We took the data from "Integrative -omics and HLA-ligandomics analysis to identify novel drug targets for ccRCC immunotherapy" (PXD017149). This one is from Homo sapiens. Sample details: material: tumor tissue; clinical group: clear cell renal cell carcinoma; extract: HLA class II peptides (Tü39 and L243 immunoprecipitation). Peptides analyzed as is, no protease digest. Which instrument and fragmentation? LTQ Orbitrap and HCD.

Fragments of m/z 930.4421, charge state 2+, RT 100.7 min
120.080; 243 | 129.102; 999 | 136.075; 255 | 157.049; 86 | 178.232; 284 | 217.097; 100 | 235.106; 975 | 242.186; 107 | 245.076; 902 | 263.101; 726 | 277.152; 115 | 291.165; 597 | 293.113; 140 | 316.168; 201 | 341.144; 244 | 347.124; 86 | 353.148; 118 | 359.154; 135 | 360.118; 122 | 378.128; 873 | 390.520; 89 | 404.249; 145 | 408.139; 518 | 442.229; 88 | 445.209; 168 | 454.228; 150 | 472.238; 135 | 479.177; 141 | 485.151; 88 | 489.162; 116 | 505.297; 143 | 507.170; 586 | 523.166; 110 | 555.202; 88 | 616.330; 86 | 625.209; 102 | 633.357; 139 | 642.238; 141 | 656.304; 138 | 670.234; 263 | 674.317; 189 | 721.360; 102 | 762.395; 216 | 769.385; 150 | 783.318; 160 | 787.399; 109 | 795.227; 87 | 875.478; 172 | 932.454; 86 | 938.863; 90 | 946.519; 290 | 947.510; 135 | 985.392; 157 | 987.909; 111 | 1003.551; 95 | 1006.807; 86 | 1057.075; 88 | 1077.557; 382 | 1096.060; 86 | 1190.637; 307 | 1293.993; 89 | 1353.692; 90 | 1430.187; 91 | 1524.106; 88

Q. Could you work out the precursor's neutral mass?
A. 1858.870 Da, found by subtracting 1.00728 from the m/z and multiplying the difference by 2.

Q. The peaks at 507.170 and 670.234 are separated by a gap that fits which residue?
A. The difference is 163.064, which corresponds to tyrosine (Y), residue mass 163.063.

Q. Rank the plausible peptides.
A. DFDEYIMAIEQTIKSG
Estimated probability: 99%
Also possible: nothing close

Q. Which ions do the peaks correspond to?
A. 235.106: a2 | 245.076: int DE | 378.128: b3 | 263.101: b2 | 291.165: y3 | 507.170: b4 | 408.139: int DEY | 1077.557: y10 | 1190.637: y11 | 946.519: y9 | 670.234: b5 | 136.075: immonium Y | 341.144: int EQT-H2O | 120.080: immonium F | 762.395: y7 | 316.168: int IMA | 875.478: y8 | 445.209: int MAIE | 783.318: b6 | 985.392: b8 | 404.249: y4 | 505.297: y5 | 642.238: a5 | 479.177: a4 | 293.113: int EY | 633.357: y6 | 472.238: int IEQT | 359.154: int EQT | 360.118: b3-H2O | 489.162: b4-H2O | 277.152: int YI | 242.186: int IK | 1353.692: y12 | 442.229: int AIEQ | 616.330: y6-NH3

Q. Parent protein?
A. Complement C3 (C3, P01024), residues 1557 to 1572.

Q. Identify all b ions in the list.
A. b2, b3, b4, b5, b6 and b8.